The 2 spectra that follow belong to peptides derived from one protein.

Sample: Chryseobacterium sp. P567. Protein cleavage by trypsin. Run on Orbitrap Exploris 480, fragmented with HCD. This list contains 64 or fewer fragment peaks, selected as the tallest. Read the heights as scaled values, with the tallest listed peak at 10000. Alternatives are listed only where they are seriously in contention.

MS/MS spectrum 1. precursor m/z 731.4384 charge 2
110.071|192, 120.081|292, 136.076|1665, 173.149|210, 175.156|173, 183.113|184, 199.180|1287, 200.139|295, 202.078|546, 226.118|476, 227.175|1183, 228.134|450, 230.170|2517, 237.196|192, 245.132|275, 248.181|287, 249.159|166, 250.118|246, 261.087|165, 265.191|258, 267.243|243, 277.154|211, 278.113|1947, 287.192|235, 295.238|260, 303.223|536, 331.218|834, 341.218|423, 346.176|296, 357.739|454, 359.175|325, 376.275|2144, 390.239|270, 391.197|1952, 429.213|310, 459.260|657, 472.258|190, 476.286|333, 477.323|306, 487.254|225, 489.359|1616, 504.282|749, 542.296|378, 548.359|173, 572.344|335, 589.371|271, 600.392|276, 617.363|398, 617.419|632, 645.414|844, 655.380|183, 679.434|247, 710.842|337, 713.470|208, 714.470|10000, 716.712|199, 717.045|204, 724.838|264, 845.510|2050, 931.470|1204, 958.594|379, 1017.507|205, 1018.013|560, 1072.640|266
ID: LLYNLMPQLK(+229.16) [high, 99%]
Ion assignments: [(714.470, "y4"), (230.170, "cleaved tag"), (376.275, "y1"), (845.510, "y5"), (391.197, "int LYN"), (278.113, "int YN"), (136.076, "imm Y"), (489.359, "y2"), (199.180, "a2"), (227.175, "b2"), (504.282, "b4"), (617.419, "y3"), (226.118, "int PQ"), (228.134, "int NL"), (617.363, "b5"), (958.594, "y6"), (476.286, "a4"), (359.175, "int NLM"), (200.139, "int NL-CO"), (600.392, "y3-NH3"), (245.132, "int LM"), (589.371, "a5"), (390.239, "b3"), (1072.640, "y7"), (250.118, "int YN-CO"), (487.254, "b4-NH3"), (277.154, "int LY"), (249.159, "int LY-CO")]

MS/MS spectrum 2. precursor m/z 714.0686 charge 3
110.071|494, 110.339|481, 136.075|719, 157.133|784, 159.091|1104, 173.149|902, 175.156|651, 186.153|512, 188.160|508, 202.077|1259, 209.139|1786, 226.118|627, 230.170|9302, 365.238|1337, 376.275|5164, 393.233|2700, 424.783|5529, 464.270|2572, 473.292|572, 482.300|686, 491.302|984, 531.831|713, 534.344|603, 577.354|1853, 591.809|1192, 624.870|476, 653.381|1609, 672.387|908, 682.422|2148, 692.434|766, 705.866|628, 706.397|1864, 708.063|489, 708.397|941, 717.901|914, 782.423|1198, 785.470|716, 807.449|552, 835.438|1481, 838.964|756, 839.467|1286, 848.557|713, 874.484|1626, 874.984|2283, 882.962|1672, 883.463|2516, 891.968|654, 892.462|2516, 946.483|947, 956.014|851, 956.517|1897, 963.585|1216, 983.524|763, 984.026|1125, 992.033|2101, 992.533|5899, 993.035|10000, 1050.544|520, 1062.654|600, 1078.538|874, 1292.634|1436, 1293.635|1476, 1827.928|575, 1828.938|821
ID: (+229.16)-YAIEQ(+0.98)GWVDK(+229.16)DK(+229.16) [high, 99%]
Ion assignments: [(230.170, "cleaved tag"), (424.783, "y3²⁺"), (376.275, "y1"), (393.233, "b1"), (464.270, "b2"), (883.463, "b11²⁺ isotope"), (892.462, "b6"), (874.984, "y11²⁺ isotope"), (706.397, "b4"), (577.354, "b3"), (882.962, "b11²⁺"), (874.484, "y11²⁺"), (653.381, "y7²⁺"), (835.438, "b5"), (1293.635, "b9 isotope"), (1292.634, "b9"), (365.238, "a1"), (839.467, "y10²⁺ isotope"), (963.585, "y4"), (782.423, "y9²⁺"), (159.091, "imm W"), (491.302, "y2"), (708.397, "precursor-NH3³⁺"), (717.901, "y8²⁺"), (1078.538, "b7"), (838.964, "y10²⁺"), (136.075, "imm Y"), (531.831, "y5²⁺"), (848.557, "y3"), (482.300, "y4²⁺"), (1062.654, "y5"), (473.292, "y2-H2O"), (807.449, "a5"), (1050.544, "a7"), (708.063, "precursor-H2O³⁺"), (624.870, "y6²⁺")]

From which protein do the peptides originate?
S9 family peptidase (EU348_09810, A0A411DM74, Chryseobacterium indologenes).

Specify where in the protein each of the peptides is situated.
LLYNLMPQLK (390-399), YAIEQGWVDKDK (505-516).

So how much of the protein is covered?
3% of the sequence (22 out of 667 residues).